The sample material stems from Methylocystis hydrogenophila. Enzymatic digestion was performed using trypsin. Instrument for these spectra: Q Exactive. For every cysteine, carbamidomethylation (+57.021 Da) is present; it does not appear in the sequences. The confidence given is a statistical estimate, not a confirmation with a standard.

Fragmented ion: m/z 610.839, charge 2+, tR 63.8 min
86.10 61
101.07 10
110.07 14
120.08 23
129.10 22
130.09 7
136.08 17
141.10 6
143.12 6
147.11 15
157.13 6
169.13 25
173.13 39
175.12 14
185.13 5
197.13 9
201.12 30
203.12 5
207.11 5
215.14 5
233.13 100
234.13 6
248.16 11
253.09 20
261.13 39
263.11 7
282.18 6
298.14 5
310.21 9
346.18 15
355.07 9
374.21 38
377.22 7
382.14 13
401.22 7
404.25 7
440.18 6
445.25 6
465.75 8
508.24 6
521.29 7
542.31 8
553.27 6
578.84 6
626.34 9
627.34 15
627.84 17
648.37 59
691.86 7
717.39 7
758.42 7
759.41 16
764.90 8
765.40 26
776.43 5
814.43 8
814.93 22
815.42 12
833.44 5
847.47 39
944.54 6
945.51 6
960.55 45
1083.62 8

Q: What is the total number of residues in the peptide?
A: 11 residues.

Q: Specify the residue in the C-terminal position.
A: It is lysine (K).

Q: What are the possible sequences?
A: {"M[Oxidation]ILAQPFGVTK": "high, 99%"}

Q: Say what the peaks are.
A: 147.11 [y1], 248.16 [y2], 404.25 [y4], 648.37 [y6], 776.43 [y7], 847.47 [y8], 960.55 [y9], 261.13 [b2], 374.21 [b3], 445.25 [b4], 129.10 [y1-H2O], 130.09 [y1-NH3], 758.42 [y7-H2O], 759.41 [y7-NH3], 197.13 [b2-CH4SO], 310.21 [b3-CH4SO], 233.13 [a2], 157.13 [internal-LA-CO], 173.13 [internal-VT-CO], 185.13 [internal-LA], 201.12 [internal-VT], 401.22 [internal-PFGV], 86.10 [imm L/I], 101.07 [imm Q], 120.08 [imm F]

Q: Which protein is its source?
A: Small ribosomal subunit protein uS9 (rpsI, A0A3G8M594, Methylocystis rosea), residues 75 to 85.

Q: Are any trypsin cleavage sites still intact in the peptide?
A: None were missed.